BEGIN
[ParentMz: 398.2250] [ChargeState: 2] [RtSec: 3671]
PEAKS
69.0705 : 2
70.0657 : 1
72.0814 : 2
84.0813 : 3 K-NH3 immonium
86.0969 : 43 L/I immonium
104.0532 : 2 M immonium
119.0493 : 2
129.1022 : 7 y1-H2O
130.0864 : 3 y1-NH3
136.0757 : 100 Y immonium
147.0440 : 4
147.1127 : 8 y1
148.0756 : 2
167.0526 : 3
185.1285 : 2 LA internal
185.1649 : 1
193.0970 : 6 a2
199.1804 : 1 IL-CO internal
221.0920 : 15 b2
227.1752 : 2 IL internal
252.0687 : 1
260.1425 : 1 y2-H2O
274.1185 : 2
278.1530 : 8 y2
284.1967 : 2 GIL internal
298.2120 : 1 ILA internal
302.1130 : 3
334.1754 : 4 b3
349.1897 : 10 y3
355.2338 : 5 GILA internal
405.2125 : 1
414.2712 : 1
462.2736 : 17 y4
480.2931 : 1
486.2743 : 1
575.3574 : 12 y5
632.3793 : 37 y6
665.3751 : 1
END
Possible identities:
1. YGILAMK, 0.99
Mods: none | Elemental formula: C37H62N8O9S | Theoretical neutral mass: 794.4360 Da | Cleavages seen: 6 of 6 | Order not shown by the fragments: none

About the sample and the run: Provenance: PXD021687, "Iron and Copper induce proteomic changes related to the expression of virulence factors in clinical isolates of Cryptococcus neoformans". The sample material stems from Cryptococcus neoformans VNI. Recorded for this sample: strain: clinical isolate 2807 (VNI); material: cytoplasmic protein extract of yeast cells; medium: minimal medium. The proteins had been digested by trypsin. The experiment used Q Exactive HF as its mass spectrometer.